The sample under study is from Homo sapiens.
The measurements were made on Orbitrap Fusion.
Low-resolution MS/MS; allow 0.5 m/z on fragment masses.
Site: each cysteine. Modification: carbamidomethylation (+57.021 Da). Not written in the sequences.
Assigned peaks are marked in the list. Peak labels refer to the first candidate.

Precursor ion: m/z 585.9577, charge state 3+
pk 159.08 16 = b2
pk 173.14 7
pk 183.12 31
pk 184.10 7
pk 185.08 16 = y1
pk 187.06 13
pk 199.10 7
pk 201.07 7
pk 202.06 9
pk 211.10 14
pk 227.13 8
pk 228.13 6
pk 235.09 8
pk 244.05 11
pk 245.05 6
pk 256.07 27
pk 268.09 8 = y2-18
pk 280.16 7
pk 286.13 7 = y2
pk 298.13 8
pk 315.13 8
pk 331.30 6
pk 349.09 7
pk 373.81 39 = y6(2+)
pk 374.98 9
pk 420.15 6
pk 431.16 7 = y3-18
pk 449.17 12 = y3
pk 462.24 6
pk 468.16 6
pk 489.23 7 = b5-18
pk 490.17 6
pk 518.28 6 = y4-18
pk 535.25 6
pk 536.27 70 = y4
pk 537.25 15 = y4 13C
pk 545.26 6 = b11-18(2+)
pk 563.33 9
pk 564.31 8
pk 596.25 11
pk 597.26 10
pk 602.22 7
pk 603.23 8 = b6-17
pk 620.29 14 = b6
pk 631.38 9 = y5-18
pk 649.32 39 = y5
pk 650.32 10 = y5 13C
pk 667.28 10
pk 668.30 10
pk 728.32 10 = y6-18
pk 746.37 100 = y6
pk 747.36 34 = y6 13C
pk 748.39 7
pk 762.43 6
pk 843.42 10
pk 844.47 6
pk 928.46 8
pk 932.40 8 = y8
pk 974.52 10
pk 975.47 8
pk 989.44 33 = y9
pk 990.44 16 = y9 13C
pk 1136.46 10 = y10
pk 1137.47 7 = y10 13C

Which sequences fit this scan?
SAFSNLFGGEPLSYTR(+10) (confident, 99%)

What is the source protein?
Transferrin receptor protein 1 (TFRC, P02786), residues 7 to 22.

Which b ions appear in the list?
b2 and b6.

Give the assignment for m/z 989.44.
m/z 989.44 represents y9, namely the last 9 residues (GGEPLSYTR), charge 1+.